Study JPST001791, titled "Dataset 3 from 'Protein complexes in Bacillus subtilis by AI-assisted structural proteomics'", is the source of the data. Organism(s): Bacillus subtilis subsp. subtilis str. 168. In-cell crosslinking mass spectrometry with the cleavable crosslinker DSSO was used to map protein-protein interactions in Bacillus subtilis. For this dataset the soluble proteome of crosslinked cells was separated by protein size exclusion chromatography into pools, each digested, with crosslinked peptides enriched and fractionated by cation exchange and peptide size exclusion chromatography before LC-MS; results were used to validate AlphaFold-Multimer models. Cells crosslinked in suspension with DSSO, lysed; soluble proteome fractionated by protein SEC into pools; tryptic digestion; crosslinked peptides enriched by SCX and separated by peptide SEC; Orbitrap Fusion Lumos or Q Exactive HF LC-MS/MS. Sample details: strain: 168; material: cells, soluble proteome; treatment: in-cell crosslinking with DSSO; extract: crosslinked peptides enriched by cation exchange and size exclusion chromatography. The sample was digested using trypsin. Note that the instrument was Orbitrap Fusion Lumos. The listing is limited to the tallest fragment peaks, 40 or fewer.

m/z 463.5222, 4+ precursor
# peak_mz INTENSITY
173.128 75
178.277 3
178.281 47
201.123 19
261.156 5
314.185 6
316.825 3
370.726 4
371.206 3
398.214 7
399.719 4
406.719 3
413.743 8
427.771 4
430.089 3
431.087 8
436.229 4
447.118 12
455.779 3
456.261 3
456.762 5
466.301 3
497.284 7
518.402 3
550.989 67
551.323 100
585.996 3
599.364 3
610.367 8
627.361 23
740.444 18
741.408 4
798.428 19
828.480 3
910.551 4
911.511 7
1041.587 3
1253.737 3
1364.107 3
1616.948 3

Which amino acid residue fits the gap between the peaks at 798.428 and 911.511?
Gap: 113.083 | Match: leucine or isoleucine (L/I) | Residue mass: 113.084

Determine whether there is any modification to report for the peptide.
No, nothing to report.

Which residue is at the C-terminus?
Lysine (K)

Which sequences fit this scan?
SLPRPIYILGMIVHNK (firm, 99%)

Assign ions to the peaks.
a2 (173.128) | b2 (201.123) | y2 (261.156) | y6^2 (371.206) | y3 (398.214) | y7^2 (399.719) | y8^2 (456.261) | y4 (497.284) | y14^3 (550.989) | y14^3 M+1 (551.323) | y5 (610.367) | int(PRPIY) (627.361) | int(PRPIYI) (740.444) | y6 (741.408) | y7 (798.428) | y8 (911.511)